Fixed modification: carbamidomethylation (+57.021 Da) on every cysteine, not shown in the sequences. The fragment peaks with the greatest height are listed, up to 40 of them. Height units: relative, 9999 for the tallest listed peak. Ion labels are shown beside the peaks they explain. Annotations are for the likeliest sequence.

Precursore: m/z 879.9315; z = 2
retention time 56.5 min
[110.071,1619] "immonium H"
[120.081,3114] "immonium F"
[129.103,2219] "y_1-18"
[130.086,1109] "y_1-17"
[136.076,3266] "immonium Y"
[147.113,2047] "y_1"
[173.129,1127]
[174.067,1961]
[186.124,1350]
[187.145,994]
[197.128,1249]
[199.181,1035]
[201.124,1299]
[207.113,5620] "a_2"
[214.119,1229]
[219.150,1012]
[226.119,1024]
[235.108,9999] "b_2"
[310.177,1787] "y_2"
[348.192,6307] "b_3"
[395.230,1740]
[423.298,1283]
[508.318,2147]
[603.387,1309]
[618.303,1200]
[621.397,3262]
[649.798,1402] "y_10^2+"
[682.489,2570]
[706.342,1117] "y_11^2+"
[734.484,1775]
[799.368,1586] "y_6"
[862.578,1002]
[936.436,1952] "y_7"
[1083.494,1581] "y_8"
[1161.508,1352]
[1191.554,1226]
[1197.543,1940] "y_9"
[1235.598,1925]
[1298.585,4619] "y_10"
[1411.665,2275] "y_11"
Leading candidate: SFLITNFHTEQMYK - secure
Molecular formula: C81H119N19O23S
Calculated monoisotopic mass: 1757.8447 Da
Precursor mass error: +2.1 ppm
Intensity explained: 62%
Source protein: Actin-related protein 2/3 complex subunit 4 (ARPC4, P59998)
Position in protein: 115-128
Organism: Homo sapiens
Observed mass: 1757.848 Da
Order taken from the database: S1-F2, T9-M12

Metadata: The sample is from Homo sapiens. Ions fragmented via HCD.